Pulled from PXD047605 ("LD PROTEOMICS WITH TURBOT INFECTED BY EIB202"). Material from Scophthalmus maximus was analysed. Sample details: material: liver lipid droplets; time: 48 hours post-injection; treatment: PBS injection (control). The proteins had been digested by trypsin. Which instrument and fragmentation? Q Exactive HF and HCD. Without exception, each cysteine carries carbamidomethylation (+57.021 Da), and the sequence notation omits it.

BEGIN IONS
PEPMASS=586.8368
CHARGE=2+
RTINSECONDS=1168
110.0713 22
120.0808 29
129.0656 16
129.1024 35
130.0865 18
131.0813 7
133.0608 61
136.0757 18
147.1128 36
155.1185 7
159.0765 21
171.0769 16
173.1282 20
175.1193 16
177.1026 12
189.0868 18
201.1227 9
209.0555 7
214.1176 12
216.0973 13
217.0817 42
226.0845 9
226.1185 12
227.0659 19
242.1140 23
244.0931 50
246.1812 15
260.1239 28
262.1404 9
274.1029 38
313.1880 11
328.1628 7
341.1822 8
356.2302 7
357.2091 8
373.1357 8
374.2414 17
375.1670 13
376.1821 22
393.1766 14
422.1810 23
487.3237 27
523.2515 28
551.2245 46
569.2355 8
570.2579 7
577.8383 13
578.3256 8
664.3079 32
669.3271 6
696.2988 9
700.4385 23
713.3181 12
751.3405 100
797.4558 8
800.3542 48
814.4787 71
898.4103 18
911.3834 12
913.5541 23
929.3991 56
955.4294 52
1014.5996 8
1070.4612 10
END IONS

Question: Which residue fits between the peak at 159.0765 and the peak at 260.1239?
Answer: The residue matching the gap of 101.0474 is threonine (T), residue mass 101.0477.

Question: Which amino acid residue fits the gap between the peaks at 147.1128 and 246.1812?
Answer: The residue mass of valine (V) is 99.0684, which matches the gap of 99.0684.

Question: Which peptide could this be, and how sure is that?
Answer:
1) TGTVNNVIQVK 99%

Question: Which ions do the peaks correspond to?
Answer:
| m/z | ion |
|---|---|
| 129.1024 | y1-H2O |
| 130.0865 | y1-NH3 |
| 131.0813 | a2 |
| 147.1128 | y1 |
| 159.0765 | b2 |
| 242.1140 | b3-H2O |
| 246.1812 | y2 |
| 260.1239 | b3 |
| 328.1628 | internal VNN |
| 341.1822 | b4-H2O |
| 356.2302 | y3-H2O |
| 357.2091 | y3-NH3 |
| 374.2414 | y3 |
| 487.3237 | y4 |
| 570.2579 | b6-NH3 |
| 578.3256 | precursor-NH3^2+ |
| 669.3271 | b7-NH3 |
| 700.4385 | y6 |
| 797.4558 | y7-NH3 |
| 814.4787 | y7 |
| 913.5541 | y8 |
| 1014.5996 | y9 |
Likely interfering peptide: TDGFSIESCR, 2+, precursor 586.26. Ions: y1 175.1193, b2 217.0817, b3 274.1029, y3 422.1810, y4 551.2245, y5 664.3079, y6 751.3405, y7 898.4103, y8 955.4294, y9 1070.4612